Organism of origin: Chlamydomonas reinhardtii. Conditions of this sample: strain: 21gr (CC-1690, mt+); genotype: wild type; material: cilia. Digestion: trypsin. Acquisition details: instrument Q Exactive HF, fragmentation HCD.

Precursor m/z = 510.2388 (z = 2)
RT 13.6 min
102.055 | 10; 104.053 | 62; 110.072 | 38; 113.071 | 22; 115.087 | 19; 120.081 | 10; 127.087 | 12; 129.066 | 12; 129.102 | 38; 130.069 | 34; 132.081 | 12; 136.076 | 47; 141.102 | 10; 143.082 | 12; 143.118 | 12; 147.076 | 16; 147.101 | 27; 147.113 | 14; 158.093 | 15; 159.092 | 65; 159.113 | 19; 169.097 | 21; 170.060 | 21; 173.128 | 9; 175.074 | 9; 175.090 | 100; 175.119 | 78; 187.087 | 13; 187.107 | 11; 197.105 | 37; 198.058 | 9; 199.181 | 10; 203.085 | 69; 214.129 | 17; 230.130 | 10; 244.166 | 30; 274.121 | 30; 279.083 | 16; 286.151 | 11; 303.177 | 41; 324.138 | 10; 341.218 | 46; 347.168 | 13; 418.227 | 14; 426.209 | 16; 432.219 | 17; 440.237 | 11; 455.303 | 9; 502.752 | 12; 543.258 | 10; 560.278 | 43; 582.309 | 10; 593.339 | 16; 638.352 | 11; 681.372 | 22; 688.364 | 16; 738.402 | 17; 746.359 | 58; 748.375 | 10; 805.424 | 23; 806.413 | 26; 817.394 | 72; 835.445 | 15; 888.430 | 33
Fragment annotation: 102.06 [imm E], 104.05 [imm M], 115.09 [internal AA-CO], 143.08 [internal AA], 158.09 [y1-NH3], 159.09 [imm W], 175.09 [a2], 175.12 [y1], 203.09 [b2], 274.12 [b3], 286.15 [y2-NH3], 303.18 [y2], 432.22 [y3], 560.28 [y4], 746.36 [y5], 817.39 [y6], 888.43 [y7]
Match: MAAWQEQR
Match confidence: almost certain, 99%
PTMs: none
Monoisotopic mass: 1018.4654 Da
Protein: Uncharacterized protein (CHLRE_06g272350v5, A0A2K3DNE6)
Protein positions: 676-683
Order not fixed by the main ion series: none